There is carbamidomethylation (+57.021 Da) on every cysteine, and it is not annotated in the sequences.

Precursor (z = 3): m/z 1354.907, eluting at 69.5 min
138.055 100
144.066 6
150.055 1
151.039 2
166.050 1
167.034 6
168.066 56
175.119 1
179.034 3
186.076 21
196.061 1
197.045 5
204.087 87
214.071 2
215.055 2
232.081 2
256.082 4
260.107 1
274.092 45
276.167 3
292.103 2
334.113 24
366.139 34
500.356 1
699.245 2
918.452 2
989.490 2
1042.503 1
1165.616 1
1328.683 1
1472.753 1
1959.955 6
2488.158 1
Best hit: not identified

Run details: Origin (species): Equus caballus. Recorded for this sample: material: synovial fluid; health: osteoarthritis; extract: ProteoMiner low-abundance protein enrichment, on-bead tryptic digest. Protease: trypsin. Acquired on Q Exactive.